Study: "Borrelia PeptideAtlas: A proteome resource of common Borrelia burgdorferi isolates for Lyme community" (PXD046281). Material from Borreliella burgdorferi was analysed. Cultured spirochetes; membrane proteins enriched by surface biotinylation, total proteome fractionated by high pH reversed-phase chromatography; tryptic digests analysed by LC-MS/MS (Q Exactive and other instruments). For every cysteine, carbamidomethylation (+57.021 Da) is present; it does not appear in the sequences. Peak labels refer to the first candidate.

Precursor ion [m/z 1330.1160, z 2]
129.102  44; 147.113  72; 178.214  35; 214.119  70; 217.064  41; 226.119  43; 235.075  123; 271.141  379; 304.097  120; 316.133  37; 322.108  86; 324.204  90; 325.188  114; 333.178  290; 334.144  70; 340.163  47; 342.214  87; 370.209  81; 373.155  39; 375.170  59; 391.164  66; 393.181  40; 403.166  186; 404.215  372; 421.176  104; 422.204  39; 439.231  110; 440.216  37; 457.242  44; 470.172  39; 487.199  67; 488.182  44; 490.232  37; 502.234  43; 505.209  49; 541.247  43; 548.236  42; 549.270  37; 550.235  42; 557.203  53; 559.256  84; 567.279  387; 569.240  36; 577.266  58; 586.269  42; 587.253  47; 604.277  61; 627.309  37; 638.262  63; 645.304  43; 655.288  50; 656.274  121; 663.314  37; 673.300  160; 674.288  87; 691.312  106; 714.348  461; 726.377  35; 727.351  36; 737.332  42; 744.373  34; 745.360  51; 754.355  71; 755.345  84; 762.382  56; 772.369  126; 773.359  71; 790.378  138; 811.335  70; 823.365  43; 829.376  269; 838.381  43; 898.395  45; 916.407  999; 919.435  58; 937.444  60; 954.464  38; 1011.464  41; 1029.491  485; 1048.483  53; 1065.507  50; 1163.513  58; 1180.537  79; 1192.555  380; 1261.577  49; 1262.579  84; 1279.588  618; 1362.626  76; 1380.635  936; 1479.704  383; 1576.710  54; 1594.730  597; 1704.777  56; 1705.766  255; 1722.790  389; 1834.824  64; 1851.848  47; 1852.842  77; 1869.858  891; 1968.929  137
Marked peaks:
147.11,y1 +K
333.18,y3 +GE
404.22,y4 +A
567.28,y5 +Y
714.35,y6 +F
829.38,y7 +D
916.41,y8 +S
1029.49,y9 +I
1192.56,y10 +Y
1479.70,y13 +VTS
1594.73,y14 +D
1722.79,y15 +Q
1869.86,y16 +F
1968.93,y17 +V
214.12,b2 +VN
271.14,b3 +G
370.21,b4 +V
457.24,b5 +S
604.28,b6 +M[Oxidation]
691.31,b7 +S
790.38,b8 +V
937.44,b9 +F
1065.51,b10 +Q
1180.54,b11 +D
129.10,y1-H2O
549.27,y5-H2O
898.40,y8-H2O
1576.71,y14-H2O
1704.78,y15-H2O
1705.77,y15-NH3
1851.85,y16-H2O
1852.84,y16-NH3
439.23,b5-H2O
440.22,b5-NH3
586.27,b6-H2O
587.25,b6-NH3
627.31,b7-CH4SO
673.30,b7-H2O
674.29,b7-NH3
726.38,b8-CH4SO
772.37,b8-H2O
773.36,b8-NH3
919.44,b9-H2O
1048.48,b10-NH3
1163.51,b11-NH3
1262.58,b12-NH3
342.21,a4
663.31,a7
762.38,a8
217.06,int SM[Oxidation]-H2O
235.08,int SM[Oxidation]
304.10,int SM[Oxidation]S-H2O
316.13,int VSM[Oxidation]-H2O
322.11,int SM[Oxidation]S
334.14,int VSM[Oxidation]
391.16,int FQD
421.18,int VSM[Oxidation]S
490.23,int VFQD
Possible identities:
#1 VNGVSM[Oxidation]SVFQDVTSYISDFYAGEK	99%
PTMs: oxidation on M6
Molecular formula: C118H175N27O41S
Error: +0.6 ppm
Share of listed intensity explained: 71%
Cleavages seen: 19 of 23